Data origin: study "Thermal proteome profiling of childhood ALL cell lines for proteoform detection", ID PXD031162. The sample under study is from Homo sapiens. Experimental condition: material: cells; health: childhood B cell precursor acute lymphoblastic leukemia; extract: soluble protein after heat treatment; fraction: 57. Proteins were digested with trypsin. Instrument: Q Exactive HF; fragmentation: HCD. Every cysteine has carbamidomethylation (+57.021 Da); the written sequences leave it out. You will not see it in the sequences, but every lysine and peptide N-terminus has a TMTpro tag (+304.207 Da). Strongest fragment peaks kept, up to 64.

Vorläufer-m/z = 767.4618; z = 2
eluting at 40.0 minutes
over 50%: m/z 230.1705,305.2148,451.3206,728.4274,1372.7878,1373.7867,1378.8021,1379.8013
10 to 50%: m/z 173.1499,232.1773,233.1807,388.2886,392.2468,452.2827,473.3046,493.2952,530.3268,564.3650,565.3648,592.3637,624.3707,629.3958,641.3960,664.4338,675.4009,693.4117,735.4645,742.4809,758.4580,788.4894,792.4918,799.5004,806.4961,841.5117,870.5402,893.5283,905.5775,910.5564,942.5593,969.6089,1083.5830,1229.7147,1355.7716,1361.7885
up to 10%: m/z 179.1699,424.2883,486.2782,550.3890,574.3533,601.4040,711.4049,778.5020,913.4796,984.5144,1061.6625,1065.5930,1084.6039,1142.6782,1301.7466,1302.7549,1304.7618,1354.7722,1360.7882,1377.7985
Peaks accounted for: {"451.3206": "y_1", "550.3890": "y_2", "452.2827": "b_1", "711.4049": "b_4", "913.4796": "b_6", "984.5144": "b_7", "1083.5830": "b_8", "424.2883": "a_1", "305.2148": "intact tag"}
Top hit: FTTGMAAVK
Estimated confidence: about even, 50%
Precursor neutral mass: 1532.909 Da